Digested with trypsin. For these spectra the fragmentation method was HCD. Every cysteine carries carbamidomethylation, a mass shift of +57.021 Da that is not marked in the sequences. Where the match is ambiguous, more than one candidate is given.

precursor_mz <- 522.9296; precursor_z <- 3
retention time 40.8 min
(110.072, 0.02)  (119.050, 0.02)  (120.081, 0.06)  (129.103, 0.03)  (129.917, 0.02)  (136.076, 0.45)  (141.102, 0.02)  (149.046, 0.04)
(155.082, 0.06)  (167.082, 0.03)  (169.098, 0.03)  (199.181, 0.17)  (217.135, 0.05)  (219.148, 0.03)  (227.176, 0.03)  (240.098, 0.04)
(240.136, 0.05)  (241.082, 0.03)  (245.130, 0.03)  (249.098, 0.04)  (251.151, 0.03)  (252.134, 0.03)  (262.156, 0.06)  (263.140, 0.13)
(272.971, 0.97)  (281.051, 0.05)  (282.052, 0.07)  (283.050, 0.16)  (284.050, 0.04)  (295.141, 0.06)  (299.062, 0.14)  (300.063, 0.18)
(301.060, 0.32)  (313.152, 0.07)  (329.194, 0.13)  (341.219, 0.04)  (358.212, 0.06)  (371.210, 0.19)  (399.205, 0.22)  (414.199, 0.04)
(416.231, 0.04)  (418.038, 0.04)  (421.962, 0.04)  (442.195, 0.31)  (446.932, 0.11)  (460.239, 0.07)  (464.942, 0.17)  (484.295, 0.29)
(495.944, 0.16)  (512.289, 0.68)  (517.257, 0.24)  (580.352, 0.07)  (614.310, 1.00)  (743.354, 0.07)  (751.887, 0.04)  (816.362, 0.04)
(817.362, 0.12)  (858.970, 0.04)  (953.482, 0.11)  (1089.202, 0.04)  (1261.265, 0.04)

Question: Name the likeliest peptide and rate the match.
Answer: PGPFLPSQEPGMGPR (0.99)

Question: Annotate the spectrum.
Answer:
  120.081 immonium F
  155.082 b2
  252.134 b3
  295.141 internal PSQ-H2O
  313.152 internal PSQ
  329.194 y3
  358.212 internal PFL
  371.210 a4
  399.205 b4
  442.195 internal PSQE
  460.239 y4
  484.295 a5
  512.289 b5
  517.257 y5
  614.310 y6
  743.354 y7
  953.482 b9

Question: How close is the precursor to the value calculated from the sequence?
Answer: Theory gives m/z 522.9293; the error is then +0.6 ppm.

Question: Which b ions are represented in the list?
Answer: b2, b3, b4, b5 and b9.